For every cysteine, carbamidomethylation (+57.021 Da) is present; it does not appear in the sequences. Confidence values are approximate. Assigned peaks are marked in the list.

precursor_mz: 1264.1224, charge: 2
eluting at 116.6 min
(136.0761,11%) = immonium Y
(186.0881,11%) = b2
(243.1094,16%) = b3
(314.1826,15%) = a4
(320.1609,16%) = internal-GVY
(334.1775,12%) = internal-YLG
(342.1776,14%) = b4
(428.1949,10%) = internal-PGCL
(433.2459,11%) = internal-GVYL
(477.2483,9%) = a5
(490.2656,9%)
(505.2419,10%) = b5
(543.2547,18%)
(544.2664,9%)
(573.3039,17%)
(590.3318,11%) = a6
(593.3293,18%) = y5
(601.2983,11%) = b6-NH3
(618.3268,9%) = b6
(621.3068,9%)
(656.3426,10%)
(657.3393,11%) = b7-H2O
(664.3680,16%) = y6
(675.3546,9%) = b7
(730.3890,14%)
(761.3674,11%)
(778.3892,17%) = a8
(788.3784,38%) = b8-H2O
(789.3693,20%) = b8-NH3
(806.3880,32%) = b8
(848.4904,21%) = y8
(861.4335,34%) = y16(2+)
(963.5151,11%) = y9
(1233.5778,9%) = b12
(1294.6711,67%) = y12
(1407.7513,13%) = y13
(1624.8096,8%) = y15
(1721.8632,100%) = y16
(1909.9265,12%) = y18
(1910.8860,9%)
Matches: {"GQGVYLGMPGCLPAYDALAGEFIK": "99%"}
Error: +0.6 ppm
Cleavages seen: 14 of 23
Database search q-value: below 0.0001
Residues whose order the peaks leave open: G1-Q2, G10-C11, P13-Y15, A17-L18, G20-K24

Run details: Species: Mus musculus. Experimental condition: genotype: wild type; health: healthy. Peptides were generated by digestion with trypsin. Peptides were fragmented with HCD and the spectra were recorded on Q Exactive HF-X.